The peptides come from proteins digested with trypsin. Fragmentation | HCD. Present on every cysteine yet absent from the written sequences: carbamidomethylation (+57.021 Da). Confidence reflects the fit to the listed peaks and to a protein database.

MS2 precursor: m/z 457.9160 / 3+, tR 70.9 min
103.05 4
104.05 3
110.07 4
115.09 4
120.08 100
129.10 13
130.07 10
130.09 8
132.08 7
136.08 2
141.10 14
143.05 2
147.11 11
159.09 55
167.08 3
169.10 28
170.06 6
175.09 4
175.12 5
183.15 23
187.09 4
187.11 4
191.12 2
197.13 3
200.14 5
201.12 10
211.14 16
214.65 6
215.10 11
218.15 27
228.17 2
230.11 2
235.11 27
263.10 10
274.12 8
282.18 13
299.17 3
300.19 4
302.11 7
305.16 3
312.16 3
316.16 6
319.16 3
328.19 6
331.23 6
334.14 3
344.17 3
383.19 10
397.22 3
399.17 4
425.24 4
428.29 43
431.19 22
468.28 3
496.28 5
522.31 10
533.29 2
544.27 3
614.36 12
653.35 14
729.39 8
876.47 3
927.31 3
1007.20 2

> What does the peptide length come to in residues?
Peptide length = 12 residues.

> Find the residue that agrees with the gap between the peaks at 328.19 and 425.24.
The gap equals 97.05 and corresponds to proline (P), which has a residue mass of 97.05.

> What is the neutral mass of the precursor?
1370.726 Da = 3 × (m/z − 1.00728).

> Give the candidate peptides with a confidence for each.
* VDIPAFDWPIAK (prob. 99%)

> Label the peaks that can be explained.
y1 +K (147.11) | y2 +A (218.15) | y3 +I (331.23) | y4 +P (428.29) | y4^2+ (214.65) | y5 +W (614.36) | y6 +D (729.39) | y7 +F (876.47) | b2 +VD (215.10) | b3 +I (328.19) | b4 +P (425.24) | b5 +A (496.28) | y1-18 (129.10) | y1-17 (130.09) | y2-18 (200.14) | y2-17 (201.12) | y5-17^2+ (299.17) | a2 (187.11) | a3 (300.19) | a5 (468.28) | internal-PA-28 (141.10) | internal-PA (169.10) | internal-IP-28 (183.15) | internal-IP (211.14) | internal-FD-28 (235.11) | internal-FD (263.10) | internal-DW-28 (274.12) | internal-IPA (282.18) | internal-DW (302.11) | internal-PAF (316.16) | internal-AFD (334.14) | internal-WPI (397.22) | internal-DWP (399.17) | internal-PAFD (431.19) | F immonium (120.08) | W immonium (159.09)